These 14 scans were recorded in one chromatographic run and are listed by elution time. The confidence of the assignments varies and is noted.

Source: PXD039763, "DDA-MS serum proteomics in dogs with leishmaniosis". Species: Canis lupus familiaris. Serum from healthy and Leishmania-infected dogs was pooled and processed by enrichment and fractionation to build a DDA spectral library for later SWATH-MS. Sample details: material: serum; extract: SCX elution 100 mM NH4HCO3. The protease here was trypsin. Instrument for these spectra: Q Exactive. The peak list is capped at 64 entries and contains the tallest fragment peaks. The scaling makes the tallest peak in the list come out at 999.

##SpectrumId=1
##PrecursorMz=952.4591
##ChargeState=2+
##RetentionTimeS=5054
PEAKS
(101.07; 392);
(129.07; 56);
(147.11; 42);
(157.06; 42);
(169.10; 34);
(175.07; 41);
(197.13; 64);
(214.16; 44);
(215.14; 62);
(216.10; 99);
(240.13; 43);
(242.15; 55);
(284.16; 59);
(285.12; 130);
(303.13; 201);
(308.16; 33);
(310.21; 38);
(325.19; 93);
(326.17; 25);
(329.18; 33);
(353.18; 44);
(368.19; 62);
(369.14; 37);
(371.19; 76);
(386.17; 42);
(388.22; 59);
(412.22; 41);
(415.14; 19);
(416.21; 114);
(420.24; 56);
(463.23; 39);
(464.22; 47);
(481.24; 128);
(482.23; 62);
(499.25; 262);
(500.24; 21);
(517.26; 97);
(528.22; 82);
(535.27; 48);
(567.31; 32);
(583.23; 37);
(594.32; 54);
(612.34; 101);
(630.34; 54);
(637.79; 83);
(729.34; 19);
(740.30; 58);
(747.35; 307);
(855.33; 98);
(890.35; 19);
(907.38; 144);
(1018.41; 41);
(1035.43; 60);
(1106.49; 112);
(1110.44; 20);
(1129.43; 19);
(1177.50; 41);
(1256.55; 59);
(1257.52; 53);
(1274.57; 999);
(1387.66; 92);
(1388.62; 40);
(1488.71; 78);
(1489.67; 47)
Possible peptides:
- SSQLTLPAAQC(cam)PDDSSVK (confidence 99%)
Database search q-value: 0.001
Ions assigned: imm. Q 101.07, y1+ 147.11, b2-H2O+ 157.06, internal PA 169.10, b2+ 175.07, internal LT-H2O 197.13, internal QL-CO 214.16, internal LT 215.14, internal SQ 216.10, internal PAA 240.13, internal QL 242.15, b3-H2O+ 285.12, b3+ 303.13, internal SQL 329.18, internal PAAQ 368.19, a4+ 388.22, internal PDDS 415.14, b4+ 416.21, y4+ 420.24, b5-H2O+ 499.25, b5-NH3+ 500.24, b5+ 517.26, internal PAAQC(cam) 528.22, y5+ 535.27, b6-H2O+ 612.34, b6+ 630.34, y12++ 637.79, y7-H2O+ 729.34, y7+ 747.35, y8-NH3+ 890.35, y8+ 907.38, y9-NH3+ 1018.41, y9+ 1035.43, y10+ 1106.49, y11+ 1177.50, y12-H2O+ 1256.55, y12+ 1274.57, y13+ 1387.66, y14+ 1488.71

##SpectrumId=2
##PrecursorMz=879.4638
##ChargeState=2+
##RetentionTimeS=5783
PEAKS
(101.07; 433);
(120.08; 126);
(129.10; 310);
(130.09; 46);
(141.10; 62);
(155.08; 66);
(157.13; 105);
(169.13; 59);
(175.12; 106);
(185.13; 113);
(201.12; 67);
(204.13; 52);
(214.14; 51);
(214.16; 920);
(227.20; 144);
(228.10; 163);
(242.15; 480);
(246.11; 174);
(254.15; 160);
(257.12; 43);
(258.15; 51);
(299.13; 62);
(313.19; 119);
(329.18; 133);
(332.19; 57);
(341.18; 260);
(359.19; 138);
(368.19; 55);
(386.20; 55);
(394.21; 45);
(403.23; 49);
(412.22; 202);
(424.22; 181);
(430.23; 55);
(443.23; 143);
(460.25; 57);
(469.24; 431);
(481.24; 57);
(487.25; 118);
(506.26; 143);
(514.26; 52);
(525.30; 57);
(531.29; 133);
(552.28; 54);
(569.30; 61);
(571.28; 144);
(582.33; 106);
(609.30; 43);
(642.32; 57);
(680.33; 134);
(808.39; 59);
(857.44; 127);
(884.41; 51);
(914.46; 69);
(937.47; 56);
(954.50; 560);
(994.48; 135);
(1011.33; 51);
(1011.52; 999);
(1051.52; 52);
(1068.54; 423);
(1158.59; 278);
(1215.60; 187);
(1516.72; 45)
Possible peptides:
- (cam)-ALSGTLFGPPTQQQQK (confidence 70%)
Ions assigned: a1+ 101.07, imm. F 120.08, y1-H2O+ 129.10, y1-NH3+ 130.09, internal GP 155.08, internal LS 201.12, a2+ 214.16, internal SGT-H2O 228.10, b2+ 242.15, internal SGT 246.11, internal QQ 257.12, y2-NH3+ 258.15, b3+ 329.18, internal LSGT 359.19, b4-H2O+ 368.19, b4+ 386.20, y3+ 403.23, internal PPTQ 424.22, b5-H2O+ 469.24, b5+ 487.25, y9++ 506.26, y4-NH3+ 514.26, y4+ 531.29, internal PPTQQ 552.28, y10-NH3++ 571.28, b6-H2O+ 582.33, y5-NH3+ 642.32, internal PPTQQQ 680.33, y7+ 857.44, y8-NH3+ 937.47, y8+ 954.50, y9+ 1011.52, y10+ 1158.59

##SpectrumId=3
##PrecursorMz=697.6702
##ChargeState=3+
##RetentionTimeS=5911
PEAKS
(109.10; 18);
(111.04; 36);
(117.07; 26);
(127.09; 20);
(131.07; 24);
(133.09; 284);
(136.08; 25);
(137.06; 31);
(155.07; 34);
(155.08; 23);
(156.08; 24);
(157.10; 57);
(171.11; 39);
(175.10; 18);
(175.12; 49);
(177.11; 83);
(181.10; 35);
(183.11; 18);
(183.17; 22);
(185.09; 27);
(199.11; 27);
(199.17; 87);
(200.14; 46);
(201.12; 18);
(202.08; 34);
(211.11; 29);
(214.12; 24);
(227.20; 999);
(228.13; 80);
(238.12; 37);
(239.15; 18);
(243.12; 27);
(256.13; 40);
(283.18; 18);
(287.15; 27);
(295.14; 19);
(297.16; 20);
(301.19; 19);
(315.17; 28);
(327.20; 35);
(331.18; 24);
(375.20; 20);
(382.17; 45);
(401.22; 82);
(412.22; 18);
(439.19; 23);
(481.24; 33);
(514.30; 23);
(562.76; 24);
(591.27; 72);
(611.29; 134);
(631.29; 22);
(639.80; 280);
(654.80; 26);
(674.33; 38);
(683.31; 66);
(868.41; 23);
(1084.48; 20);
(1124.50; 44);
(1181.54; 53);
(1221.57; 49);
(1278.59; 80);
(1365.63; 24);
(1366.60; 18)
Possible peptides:
- SGGPTVNLSPPSEH(cam)C(cam)IPER (confidence 90%)
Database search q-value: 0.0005
Ions assigned: a2+ 117.07, y1+ 175.12, b3+ 202.08, internal GPT-H2O 238.12, internal GPT 256.13, internal TVN-H2O 297.16, internal TVN 315.17, internal VNL 327.20, b5-H2O+ 382.17, y3+ 401.22, internal PTVN 412.22, b6-H2O+ 481.24, y4+ 514.30, y9++ 591.27, y10-NH3++ 631.29, y10++ 639.80, y5+ 674.33, y11++ 683.31, y6+ 868.41, y8+ 1084.48, y9+ 1181.54, y10+ 1278.59, y11+ 1365.63

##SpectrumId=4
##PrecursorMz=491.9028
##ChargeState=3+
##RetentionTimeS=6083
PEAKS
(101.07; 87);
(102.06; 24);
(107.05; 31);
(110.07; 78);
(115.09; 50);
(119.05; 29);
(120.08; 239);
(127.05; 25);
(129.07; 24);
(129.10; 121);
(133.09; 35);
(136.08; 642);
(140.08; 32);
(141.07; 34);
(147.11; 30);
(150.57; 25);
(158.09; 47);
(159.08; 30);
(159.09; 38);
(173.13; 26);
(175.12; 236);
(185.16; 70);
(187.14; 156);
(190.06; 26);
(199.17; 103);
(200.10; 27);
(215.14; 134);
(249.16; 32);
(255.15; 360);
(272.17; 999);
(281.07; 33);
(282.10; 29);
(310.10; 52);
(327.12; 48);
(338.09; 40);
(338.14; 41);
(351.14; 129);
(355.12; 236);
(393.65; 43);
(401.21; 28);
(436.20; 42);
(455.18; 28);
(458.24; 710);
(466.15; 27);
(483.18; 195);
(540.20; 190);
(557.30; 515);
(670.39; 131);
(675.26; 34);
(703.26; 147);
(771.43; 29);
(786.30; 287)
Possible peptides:
- C(cam)H(cam)QGYTLVGEPR (confidence 35%)
- (cam)-C(cam)HQGYTLVGEPR (confidence 35%)
The doubt is over which residue is modified.
Ions assigned for the first candidate: imm. Q 101.07, imm. E 102.06, imm. H 110.07, imm. Y 136.08, y1-NH3+ 158.09, y1+ 175.12, internal TL-CO 187.14, internal TL 215.14, y2-NH3+ 255.15, y2+ 272.17, a2+ 327.12, b2+ 355.12, b6-H2O++ 393.65, y3+ 401.21, a3+ 455.18, y4+ 458.24, b3-NH3+ 466.15, b3+ 483.18, b4+ 540.20, y5+ 557.30, y6+ 670.39, a5+ 675.26, b5+ 703.26, y7+ 771.43, b6-H2O+ 786.30

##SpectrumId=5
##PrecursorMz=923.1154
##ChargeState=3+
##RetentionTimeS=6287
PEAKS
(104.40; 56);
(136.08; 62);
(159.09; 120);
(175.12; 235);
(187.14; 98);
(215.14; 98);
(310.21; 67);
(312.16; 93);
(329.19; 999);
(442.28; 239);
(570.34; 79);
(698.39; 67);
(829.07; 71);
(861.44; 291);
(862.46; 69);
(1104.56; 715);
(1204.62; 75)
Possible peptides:
- ITISC(cam)TGSSSNIGGNNVGWYQQLPGR at M+1 (confidence 85%)
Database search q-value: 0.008
Ions assigned: imm. Y 136.08, imm. W 159.09, y1+ 175.12, a2+ 187.14, b2+ 215.14, b3-H2O+ 310.21, y3-NH3+ 312.16, y3+ 329.19, y4+ 442.28, y5+ 570.34, y6+ 698.39, y9+ 1104.56

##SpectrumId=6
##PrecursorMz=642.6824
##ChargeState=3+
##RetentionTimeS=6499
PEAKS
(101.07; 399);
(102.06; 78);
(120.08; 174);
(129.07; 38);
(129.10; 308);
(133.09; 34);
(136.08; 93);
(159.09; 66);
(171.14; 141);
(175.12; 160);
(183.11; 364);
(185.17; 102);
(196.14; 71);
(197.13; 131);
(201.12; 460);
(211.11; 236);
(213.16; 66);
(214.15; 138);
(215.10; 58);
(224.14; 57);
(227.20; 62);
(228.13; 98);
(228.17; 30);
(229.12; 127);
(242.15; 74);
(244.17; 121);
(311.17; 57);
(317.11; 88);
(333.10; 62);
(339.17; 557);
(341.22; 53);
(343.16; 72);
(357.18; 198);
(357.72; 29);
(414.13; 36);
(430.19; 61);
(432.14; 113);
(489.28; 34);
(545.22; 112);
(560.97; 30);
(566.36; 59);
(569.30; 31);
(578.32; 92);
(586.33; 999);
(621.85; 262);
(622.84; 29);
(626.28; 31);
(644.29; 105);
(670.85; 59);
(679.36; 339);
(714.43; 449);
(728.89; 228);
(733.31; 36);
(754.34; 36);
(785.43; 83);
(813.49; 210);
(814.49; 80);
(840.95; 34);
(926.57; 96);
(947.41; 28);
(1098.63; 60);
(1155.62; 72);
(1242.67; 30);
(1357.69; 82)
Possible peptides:
- EVQLVDSGGDLVKPGGSLR (confidence 75%)
Ions assigned: imm. Q 101.07, a1+ 102.06, y1+ 175.12, internal LV-CO 185.17, a2+ 201.12, b2-H2O+ 211.11, internal LV 213.16, internal QL-CO 214.15, internal VD 215.10, internal VQ 228.13, internal VK 228.17, b2+ 229.12, internal QL 242.15, internal DSGG 317.11, b3-H2O+ 339.17, internal VQL 341.22, internal GGDL 343.16, b3+ 357.18, y7++ 357.72, y5+ 489.28, y6-NH3+ 569.30, y12++ 578.32, y6+ 586.33, y13++ 621.85, b13++ 670.85, y14++ 679.36, y7+ 714.43, y15++ 728.89, y16++ 785.43, y8+ 813.49, y17-NH3++ 840.95, y9+ 926.57, y11+ 1098.63, y13+ 1242.67

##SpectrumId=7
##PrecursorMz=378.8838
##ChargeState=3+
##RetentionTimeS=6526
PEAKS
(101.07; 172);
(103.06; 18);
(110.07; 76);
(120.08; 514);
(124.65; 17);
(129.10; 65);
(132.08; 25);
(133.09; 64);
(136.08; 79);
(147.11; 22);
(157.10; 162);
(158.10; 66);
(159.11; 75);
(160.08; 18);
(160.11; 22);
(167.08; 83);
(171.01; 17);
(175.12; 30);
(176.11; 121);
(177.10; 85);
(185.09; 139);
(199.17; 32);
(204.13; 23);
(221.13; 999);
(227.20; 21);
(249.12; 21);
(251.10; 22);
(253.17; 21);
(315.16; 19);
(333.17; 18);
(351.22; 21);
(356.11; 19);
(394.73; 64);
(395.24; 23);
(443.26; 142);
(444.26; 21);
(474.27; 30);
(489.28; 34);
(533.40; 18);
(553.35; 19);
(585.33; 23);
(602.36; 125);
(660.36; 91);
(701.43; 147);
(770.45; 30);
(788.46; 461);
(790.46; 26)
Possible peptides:
- TFPSVLREGK at M+1 (confidence 99%)
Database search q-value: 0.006
Ions assigned: imm. F 120.08, y1-H2O+ 129.10, y1+ 147.11, internal PS-CO 157.10, internal PS-H2O 167.08, internal PS 185.09, y2+ 204.13, a2+ 221.13, b2+ 249.12, y3-H2O+ 315.16, y3+ 333.17, y6++ 351.22, y7++ 394.73, y8++ 443.26, y4+ 489.28, internal PSVLR 553.35, y5-NH3+ 585.33, y5+ 602.36, y6+ 701.43, y7-H2O+ 770.45, y7+ 788.46

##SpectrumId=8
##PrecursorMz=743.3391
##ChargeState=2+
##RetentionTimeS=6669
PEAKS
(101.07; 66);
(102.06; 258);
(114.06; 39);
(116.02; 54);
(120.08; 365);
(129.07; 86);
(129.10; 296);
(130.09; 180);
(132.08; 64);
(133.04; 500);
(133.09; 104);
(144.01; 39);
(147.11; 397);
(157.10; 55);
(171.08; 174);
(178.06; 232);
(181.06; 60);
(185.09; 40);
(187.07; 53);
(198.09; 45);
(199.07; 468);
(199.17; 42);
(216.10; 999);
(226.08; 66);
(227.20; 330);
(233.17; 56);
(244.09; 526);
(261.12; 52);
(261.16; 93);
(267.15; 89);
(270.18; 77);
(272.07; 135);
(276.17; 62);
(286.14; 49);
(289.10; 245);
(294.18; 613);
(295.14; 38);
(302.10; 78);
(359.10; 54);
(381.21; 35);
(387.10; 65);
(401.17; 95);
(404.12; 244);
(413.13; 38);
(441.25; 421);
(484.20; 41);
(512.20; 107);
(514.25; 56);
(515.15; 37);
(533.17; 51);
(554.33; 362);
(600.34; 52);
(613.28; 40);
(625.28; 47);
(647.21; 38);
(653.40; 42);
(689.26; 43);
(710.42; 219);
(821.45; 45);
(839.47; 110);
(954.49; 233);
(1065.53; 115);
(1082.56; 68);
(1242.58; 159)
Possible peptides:
- GE(cam)C(cam)QDEGVLFFK (confidence 50%)
- (cam)-GEC(cam)QDEGVLFFK (confidence 20%)
The doubt is over which residue is modified.
Ions assigned for the first candidate: imm. Q 101.07, imm. E 102.06, imm. F 120.08, y1-H2O+ 129.10, y1-NH3+ 130.09, imm. C(cam) 133.04, y1+ 147.11, internal GV 157.10, internal EG 187.07, a2+ 216.10, b2-H2O+ 226.08, internal LF-CO 233.17, b2+ 244.09, internal LF 261.16, internal FF-CO 267.15, internal GVL 270.18, y2-H2O+ 276.17, internal EGV 286.14, internal C(cam)Q 289.10, y2+ 294.18, internal FF 295.14, internal DEG 302.10, internal DEGV 401.17, b3+ 404.12, y3+ 441.25, b4-NH3+ 515.15, internal C(cam)QDE 533.17, y4+ 554.33, y10-NH3++ 613.28, b5+ 647.21, y5+ 653.40, y6+ 710.42, y7-H2O+ 821.45, y7+ 839.47, y8+ 954.49, y9-NH3+ 1065.53, y9+ 1082.56, y10+ 1242.58

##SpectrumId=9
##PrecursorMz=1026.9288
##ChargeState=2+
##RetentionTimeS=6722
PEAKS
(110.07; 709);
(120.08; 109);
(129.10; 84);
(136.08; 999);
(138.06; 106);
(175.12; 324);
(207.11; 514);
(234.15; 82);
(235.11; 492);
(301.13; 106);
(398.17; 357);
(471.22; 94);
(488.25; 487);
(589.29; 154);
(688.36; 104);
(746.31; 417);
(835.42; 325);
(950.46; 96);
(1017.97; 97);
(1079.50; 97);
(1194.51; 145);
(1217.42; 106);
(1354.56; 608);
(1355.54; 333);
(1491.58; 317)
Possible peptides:
- SFYYHC(cam)DEDFVTPSER at M+1 (confidence 99%)
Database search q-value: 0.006
Ions assigned: imm. H 110.07, imm. F 120.08, imm. Y 136.08, y1+ 175.12, a2+ 207.11, b2+ 235.11, internal YH 301.13, b3+ 398.17, y4-NH3+ 471.22, y4+ 488.25, y5+ 589.29, y6+ 688.36, y12++ 746.31, y7+ 835.42, y8+ 950.46, y9+ 1079.50, y10+ 1194.51, b9+ 1217.42, y11+ 1354.56

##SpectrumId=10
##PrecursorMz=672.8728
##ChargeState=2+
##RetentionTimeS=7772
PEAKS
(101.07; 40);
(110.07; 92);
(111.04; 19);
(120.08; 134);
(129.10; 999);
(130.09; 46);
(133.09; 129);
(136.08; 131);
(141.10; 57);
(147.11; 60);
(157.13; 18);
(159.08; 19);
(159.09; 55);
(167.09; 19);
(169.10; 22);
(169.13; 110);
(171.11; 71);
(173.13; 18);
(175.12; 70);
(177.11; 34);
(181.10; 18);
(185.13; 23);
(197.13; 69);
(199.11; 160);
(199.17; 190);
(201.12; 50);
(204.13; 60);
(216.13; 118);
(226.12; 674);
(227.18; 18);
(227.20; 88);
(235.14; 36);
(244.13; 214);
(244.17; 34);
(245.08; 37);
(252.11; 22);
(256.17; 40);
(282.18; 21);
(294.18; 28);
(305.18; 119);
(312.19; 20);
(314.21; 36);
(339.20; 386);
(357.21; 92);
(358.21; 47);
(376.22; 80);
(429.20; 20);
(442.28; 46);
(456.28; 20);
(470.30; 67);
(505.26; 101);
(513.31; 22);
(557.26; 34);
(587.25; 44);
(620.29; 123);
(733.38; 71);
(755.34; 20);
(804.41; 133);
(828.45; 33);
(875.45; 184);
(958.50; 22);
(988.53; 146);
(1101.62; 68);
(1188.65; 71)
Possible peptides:
- KDLISLD(cam)TSPAK (confidence 35%)
Ions assigned: y1-H2O+ 129.10, y1-NH3+ 130.09, y1+ 147.11, y2-NH3+ 201.12, a2+ 216.13, b2-H2O+ 226.12, b2+ 244.13, internal LIS 314.21, b3-H2O+ 339.20, b3+ 357.21, b4+ 470.30, y8+ 875.45, y9+ 988.53, y10+ 1101.62

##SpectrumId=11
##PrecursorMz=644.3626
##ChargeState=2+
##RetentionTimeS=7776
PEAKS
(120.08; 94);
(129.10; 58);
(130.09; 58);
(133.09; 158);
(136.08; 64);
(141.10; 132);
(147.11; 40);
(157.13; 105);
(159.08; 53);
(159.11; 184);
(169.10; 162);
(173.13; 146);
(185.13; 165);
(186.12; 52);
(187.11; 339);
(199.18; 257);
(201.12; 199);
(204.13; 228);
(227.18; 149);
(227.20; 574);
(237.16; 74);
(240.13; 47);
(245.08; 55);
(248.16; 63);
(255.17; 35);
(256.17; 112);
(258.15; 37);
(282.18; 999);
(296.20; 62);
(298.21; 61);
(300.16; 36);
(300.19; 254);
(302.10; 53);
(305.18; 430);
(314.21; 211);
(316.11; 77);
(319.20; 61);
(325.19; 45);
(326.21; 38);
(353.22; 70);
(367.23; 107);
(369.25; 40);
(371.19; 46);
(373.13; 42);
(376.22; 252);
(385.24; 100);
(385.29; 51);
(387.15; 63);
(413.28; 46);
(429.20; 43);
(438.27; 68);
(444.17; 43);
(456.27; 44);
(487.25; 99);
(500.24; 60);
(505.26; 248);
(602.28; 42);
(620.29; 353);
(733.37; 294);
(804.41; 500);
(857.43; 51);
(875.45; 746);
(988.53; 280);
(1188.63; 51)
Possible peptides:
- VSLLAAIDE(cam)ATK (confidence 70%)
Ions assigned: y1-H2O+ 129.10, y1-NH3+ 130.09, y1+ 147.11, internal LA-CO 157.13, a2+ 159.11, b2-H2O+ 169.10, internal SL-CO 173.13, internal LA 185.13, b2+ 187.11, internal LL-CO 199.18, internal SL 201.12, internal LL 227.18, y2+ 248.16, internal LAA 256.17, b3-H2O+ 282.18, internal SLL-H2O 296.20, internal LLA 298.21, internal AID 300.16, b3+ 300.19, internal SLL 314.21, y3+ 319.20, internal LLAA 369.25, internal AAID 371.19, internal DE(cam)A 373.13, b4+ 413.28, y4-H2O+ 487.25, y4+ 505.26, y5-H2O+ 602.28, y5+ 620.29, y6+ 733.37, y7+ 804.41, y8-H2O+ 857.43, y8+ 875.45, y9+ 988.53

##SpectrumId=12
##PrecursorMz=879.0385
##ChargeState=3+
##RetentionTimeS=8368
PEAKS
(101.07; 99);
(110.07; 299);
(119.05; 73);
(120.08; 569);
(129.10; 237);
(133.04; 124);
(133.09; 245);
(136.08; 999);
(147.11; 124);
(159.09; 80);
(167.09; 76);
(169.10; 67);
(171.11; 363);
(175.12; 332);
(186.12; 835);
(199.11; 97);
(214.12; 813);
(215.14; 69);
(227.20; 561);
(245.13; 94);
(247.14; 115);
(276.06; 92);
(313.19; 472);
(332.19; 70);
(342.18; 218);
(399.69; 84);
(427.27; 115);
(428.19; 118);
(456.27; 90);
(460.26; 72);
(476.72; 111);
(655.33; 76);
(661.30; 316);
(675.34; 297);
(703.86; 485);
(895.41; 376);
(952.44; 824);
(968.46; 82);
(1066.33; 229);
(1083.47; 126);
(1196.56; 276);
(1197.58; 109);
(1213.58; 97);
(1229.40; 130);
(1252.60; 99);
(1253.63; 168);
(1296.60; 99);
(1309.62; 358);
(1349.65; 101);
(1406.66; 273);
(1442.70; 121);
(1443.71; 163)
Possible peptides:
- TPTC(cam)DESC(cam)DYPPFLPH(cam)GYHER (confidence 30%)
- TPTC(cam)DESC(cam)DYPPFLPHGYH(cam)ER (confidence 10%)
The doubt is over which residue is modified.
Ions assigned for the first candidate: imm. H 110.07, imm. F 120.08, imm. C(cam) 133.04, imm. Y 136.08, a2+ 171.11, y1+ 175.12, b2+ 199.11, internal PF 245.13, internal C(cam)D 276.06, internal PPF 342.18, y6++ 428.19, y7++ 476.72, y10++ 655.33, y5+ 661.30, y11++ 703.86, y7+ 952.44, b9+ 1066.33, b10+ 1229.40, y10+ 1309.62

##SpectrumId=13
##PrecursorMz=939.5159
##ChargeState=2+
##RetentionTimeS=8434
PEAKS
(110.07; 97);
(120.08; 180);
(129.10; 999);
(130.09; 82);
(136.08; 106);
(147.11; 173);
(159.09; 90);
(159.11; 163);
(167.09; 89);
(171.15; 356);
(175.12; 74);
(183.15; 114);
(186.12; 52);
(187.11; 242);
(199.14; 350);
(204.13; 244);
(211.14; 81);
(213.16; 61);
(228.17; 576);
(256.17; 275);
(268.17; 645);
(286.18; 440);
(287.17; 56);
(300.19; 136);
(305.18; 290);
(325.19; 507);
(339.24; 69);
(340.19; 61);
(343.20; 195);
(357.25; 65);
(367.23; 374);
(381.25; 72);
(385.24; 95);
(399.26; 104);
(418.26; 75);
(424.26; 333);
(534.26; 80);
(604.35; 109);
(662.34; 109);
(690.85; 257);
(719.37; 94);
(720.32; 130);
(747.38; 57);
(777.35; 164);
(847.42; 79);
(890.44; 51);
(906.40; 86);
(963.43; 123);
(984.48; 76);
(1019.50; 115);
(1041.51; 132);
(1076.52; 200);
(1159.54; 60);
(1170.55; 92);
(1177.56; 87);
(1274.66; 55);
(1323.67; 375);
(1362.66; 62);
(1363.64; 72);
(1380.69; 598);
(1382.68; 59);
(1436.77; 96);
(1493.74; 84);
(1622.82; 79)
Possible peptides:
- VVSVLPIEH(cam)QDWLTGK (confidence 70%)
Ions assigned: imm. H 110.07, y1-H2O+ 129.10, y1-NH3+ 130.09, y1+ 147.11, imm. W 159.09, a2+ 171.15, internal LP-CO 183.15, y2-H2O+ 186.12, y2-NH3+ 187.11, b2+ 199.14, y2+ 204.13, internal LP 211.14, internal VL 213.16, b3-H2O+ 268.17, b3+ 286.18, y3-H2O+ 287.17, internal SVL 300.19, y3+ 305.18, internal PIE 340.19, a4+ 357.25, b4-H2O+ 367.23, b4+ 385.24, internal VSVL 399.26, y4+ 418.26, internal PIEH(cam) 534.26, y5+ 604.35, y11++ 690.85, y6+ 719.37, y12++ 747.38, internal PIEH(cam)QD 777.35, y8+ 1041.51, y9+ 1170.55, b11+ 1274.66, y11+ 1380.69

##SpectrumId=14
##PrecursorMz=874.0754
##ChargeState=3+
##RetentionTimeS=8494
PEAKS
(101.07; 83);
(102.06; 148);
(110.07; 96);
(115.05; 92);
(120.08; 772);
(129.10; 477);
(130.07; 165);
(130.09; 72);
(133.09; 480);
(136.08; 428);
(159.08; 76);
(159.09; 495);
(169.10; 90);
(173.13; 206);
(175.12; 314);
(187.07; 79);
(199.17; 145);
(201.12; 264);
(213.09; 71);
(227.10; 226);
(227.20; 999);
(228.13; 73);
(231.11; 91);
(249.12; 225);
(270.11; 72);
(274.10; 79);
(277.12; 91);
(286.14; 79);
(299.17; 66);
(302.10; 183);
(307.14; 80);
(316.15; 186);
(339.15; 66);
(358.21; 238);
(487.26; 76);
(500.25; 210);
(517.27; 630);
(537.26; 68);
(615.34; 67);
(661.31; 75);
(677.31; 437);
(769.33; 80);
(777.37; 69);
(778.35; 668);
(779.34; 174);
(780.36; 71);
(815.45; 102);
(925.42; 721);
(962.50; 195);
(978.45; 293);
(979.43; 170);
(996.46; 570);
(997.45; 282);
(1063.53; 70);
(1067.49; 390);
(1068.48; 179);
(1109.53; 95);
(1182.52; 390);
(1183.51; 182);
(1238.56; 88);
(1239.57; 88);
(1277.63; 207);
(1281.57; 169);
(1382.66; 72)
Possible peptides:
- EFGSPH(cam)GINLETVDAAFTC(cam)PGTSR (confidence 50%)
- (cam)-EFGSPHGINLETVDAAFTC(cam)PGTSR (confidence 10%)
- E(cam)FGSPHGINLETVDAAFTC(cam)PGTSR (confidence 5%)
The doubt is over which residue is modified.
Ions assigned for the first candidate: a1+ 102.06, imm. H 110.07, imm. F 120.08, internal GT 159.08, internal TV-CO 173.13, y1+ 175.12, internal DA 187.07, internal TV 201.12, internal IN 228.13, a2+ 249.12, b2+ 277.12, internal VDA 286.14, internal TVD 316.15, y6++ 339.15, y5-NH3+ 500.25, y5+ 517.27, b12-H2O++ 661.31, y6+ 677.31, b7+ 769.33, b14++ 777.37, y7+ 778.35, y8+ 925.42, b9-H2O+ 978.45, b9-NH3+ 979.43, b9+ 996.46, y10+ 1067.49, b10+ 1109.53, y11+ 1182.52, b11+ 1238.56, b11+ isotope 1239.57, y12+ 1281.57, y13+ 1382.66